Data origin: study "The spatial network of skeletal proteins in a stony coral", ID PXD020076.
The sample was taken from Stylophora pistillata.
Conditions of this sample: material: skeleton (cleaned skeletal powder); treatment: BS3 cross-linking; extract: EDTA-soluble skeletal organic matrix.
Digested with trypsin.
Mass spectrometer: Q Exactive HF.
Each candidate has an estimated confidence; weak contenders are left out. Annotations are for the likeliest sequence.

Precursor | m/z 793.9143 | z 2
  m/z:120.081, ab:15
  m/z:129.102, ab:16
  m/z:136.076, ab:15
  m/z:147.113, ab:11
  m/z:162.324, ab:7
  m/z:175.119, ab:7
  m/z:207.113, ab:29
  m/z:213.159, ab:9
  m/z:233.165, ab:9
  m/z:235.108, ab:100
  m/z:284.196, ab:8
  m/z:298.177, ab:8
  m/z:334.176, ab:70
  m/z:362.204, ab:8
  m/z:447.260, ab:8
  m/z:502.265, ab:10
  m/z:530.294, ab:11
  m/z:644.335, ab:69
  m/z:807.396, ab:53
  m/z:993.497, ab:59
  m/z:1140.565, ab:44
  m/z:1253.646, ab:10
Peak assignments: 147.113 y(1) +K | 362.204 y(3) +SQ | 530.294 y(5) +PA | 644.335 y(7) +GG | 807.396 y(8) +Y | 993.497 y(10) +SV | 1140.565 y(11) +F | 1253.646 y(12) +L | 235.108 b(2) +YA | 334.176 b(3) +V | 447.260 b(4) +L | 129.102 y(1)-18 | 207.113 a(2) | 213.159 internal-VL | 284.196 internal-AVL | 120.081 imm. F | 136.076 imm. Y
Candidate: YAVLFSVYGGPASQK [very strong, 99%]
Molecular formula: C75H111N17O21 | Calculated mass: 1585.8140 Da | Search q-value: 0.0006 | Source protein: Dipeptidyl peptidase 4 (DPP4, A0A2B4S1H3) | Taxon: Stylophora pistillata